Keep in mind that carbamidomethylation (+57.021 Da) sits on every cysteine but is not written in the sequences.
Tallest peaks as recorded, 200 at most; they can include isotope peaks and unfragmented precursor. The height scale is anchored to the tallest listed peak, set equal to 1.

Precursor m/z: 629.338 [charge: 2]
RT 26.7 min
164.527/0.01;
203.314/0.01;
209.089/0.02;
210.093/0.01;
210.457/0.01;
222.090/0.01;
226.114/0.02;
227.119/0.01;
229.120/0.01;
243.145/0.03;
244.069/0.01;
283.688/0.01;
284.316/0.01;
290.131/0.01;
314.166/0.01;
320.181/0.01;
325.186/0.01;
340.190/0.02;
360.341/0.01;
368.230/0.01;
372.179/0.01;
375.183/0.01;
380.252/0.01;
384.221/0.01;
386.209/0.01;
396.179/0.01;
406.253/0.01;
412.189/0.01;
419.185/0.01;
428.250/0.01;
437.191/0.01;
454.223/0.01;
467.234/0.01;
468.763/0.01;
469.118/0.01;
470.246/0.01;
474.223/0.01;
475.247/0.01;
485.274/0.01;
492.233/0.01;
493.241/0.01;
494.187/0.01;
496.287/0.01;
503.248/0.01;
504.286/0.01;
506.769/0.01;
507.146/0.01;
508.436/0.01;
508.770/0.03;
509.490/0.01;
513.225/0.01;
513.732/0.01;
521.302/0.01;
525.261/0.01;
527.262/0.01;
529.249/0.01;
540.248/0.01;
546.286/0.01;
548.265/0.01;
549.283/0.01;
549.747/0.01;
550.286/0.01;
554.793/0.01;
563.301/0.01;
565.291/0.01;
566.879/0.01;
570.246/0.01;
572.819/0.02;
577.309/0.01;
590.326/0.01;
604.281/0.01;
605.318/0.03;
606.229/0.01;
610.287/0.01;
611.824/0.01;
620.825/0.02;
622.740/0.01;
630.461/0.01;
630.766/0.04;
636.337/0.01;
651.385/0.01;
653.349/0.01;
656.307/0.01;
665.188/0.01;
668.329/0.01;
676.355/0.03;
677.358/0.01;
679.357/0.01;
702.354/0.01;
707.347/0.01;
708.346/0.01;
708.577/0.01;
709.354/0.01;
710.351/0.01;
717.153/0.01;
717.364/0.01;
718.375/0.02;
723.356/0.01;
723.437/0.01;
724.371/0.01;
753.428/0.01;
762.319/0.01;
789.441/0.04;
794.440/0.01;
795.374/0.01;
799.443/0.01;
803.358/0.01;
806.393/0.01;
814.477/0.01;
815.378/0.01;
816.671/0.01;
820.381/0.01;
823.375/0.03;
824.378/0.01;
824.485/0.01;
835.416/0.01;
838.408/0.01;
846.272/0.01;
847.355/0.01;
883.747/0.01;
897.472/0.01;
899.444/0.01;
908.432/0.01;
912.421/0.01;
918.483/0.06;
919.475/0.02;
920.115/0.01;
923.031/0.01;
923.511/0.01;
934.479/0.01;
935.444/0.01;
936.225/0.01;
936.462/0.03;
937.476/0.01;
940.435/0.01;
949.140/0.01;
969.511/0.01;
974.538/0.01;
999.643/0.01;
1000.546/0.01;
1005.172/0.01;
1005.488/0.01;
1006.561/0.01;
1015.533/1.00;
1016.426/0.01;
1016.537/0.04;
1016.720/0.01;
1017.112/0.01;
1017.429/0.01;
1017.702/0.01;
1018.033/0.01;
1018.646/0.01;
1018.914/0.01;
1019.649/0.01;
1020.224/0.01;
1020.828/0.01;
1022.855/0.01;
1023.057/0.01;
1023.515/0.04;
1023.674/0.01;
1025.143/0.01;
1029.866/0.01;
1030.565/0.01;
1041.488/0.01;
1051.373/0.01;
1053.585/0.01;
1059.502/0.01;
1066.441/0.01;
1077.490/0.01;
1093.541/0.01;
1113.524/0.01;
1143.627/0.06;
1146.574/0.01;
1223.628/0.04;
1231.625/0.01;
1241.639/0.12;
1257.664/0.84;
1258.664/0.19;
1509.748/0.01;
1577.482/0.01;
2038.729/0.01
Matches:
  NKPEIALMWR: 99%
Formula: C57H92N16O14S; Theoretical neutral mass: 1256.6700 Da; From protein: 6-phosphogluconate dehydrogenase, decarboxylating (PDIGIT_LOCUS8259, A0A9W4XRT0); Neutral mass: 1256.661 Da; Termini: one end was not made by the enzyme
Interpreted peaks:
- 492.233: y(3)
- 605.318: y(4)
- 676.355: y(5)
- 789.441: y(6)
- 918.483: y(7)
- 1015.533: y(8)
- 1143.627: y(9)
- 243.145: b(2)
- 340.190: b(3)
- 653.349: b(6)
- 897.472: b(8)
- 474.223: y(3)-18
- 226.114: b(2)-17
- 565.291: b(5)-17
- 636.337: b(6)-17
- 620.825: precursor-17^2
- 1257.664: precursor
- 227.119: b(2)-17 iso1
- 493.241: y(3) iso1
- 677.358: y(5) iso1
- 1016.537: y(8) iso1
- 1258.664: precursor iso1

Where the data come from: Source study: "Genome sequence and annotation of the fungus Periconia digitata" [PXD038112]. Sample: Periconia digitata. The sample: strain: Y3 (CNCM I-4278); material: mycelium. The protein sample was treated with trypsin for digestion. The instrument was timsTOF Pro.